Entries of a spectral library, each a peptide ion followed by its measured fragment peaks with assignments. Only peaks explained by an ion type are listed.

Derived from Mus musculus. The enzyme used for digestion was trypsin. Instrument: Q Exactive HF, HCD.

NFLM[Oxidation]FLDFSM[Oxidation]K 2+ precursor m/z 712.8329
120.081 66 imm F
129.103 13 y1-18
130.087 6 y1-17
147.113 8 y1
230.150 4 y2-64
233.165 11 internal FL-28
234.124 100 a2
245.093 8 b2-17
261.127 12 internal LM[Oxidation]
261.160 5 internal FL
262.119 36 b2
267.116 5 internal M[Oxidation]F-28
276.137 3 y2-18
277.119 4 y2-17
294.147 10 y2
295.111 4 internal M[Oxidation]F
317.182 8 y3-64
357.192 8 b3-18
358.176 9 b3-17
375.203 33 b3
381.181 12 y3
408.194 11 internal FLM[Oxidation]
464.250 16 y4-64
493.734 3 y8-64^2
522.237 3 b4
525.737 3 y8^2
528.250 17 y4
579.279 10 y5-64
643.278 12 y5
692.365 12 y6-64
756.361 11 y6
839.430 19 y7-64
903.431 20 y7
986.468 19 y8-64
1050.461 8 y8
1099.544 11 y9-64
ID confidence: firm

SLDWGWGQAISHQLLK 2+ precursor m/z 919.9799
129.102 32 y1-18
130.086 16 y1-17
147.113 24 y1
159.092 100 imm W
173.129 53 a2
201.123 32 b2
225.098 7 internal SH
229.117 9 internal LD
244.109 15 internal WG
260.197 21 y2
274.119 21 internal DW-28
302.113 15 internal DW
316.150 49 b3
353.156 12 internal SHQ
359.134 13 internal DWG
373.281 10 y3
466.243 14 internal ISHQ
474.235 8 a4
484.314 6 y4-17
501.339 13 y4
502.227 7 b4
531.255 5 a5
541.239 11 b5-18
559.250 17 b5
638.398 18 y5
640.859 6 y11^2
669.374 6 y12^2
669.873 8 y12^2 iso1
725.430 41 y6
745.329 6 b6
762.408 9 y13^2
838.516 18 y7
909.554 22 y8
1020.589 8 y9-17
1037.611 5 y9
1094.632 45 y10
1280.711 12 y11
1337.736 20 y12
ID confidence: firm

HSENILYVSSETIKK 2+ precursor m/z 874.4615
129.102 100 y1-18
130.087 17 y1-17
136.076 14 imm Y
147.112 21 y1
197.104 9 a2
217.081 10 internal SE
225.098 84 b2
242.187 9 internal IK
257.198 11 y2-18
274.139 38 internal VSS
275.207 45 y2
331.124 11 internal SEN
354.141 15 b3
388.291 9 y3
468.184 22 b4
489.341 15 y4
553.270 24 a5
563.256 9 b5-18
581.268 40 b5
676.343 8 b6-18
694.350 26 b6
792.443 22 y7
857.416 24 b7
865.460 28 parent-18^2
891.516 22 y8
956.480 21 b8
1054.578 36 y9
1167.659 35 y10
1241.594 8 b11-18
1342.635 11 b12-18
1394.808 10 y12
1523.843 16 y13
1610.865 19 y14
ID confidence: firm